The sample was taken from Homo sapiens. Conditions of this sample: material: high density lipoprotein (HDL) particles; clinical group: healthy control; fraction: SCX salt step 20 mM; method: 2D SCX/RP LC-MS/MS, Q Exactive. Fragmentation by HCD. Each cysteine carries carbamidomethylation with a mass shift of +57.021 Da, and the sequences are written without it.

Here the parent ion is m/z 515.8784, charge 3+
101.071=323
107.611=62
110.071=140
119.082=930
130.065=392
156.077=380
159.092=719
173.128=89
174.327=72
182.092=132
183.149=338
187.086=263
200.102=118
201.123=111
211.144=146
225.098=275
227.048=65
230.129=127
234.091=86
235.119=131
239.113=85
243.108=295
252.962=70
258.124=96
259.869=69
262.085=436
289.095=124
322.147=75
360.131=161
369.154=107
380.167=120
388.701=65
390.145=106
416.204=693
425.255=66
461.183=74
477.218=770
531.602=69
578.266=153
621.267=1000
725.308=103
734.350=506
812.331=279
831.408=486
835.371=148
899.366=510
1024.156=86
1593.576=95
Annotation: 156.077 = y1+ +H | 243.108 = y2+ +S | 380.167 = y3+ +H | 477.218 = y4+ +P | 239.113 = y4++ | 578.266 = y5+ +T | 725.308 = y6+ +M[Oxidation] | 812.331 = y7+ +S | 899.366 = y8+ +S | 262.085 = b2+ +TC | 390.145 = b3+ +Q | 461.183 = b4+ +A | 225.098 = y2-H2O+ | 835.371 = y8-CH4SO+ | 234.091 = a2+ | 322.147 = internal PHS | 360.131 = internal CQA | 101.071 = imm. Q | 110.071 = imm. H | 159.092 = imm. W
Proposed peptides:
  TCQAWSSM[Oxidation]TPHSH: 0.99
Precursor mass error: -0.2 ppm
Matched intensity: 45%
Cleavages seen: 11 of 12
Protein's organism: Homo sapiens
Neutral mass: 1544.613 Da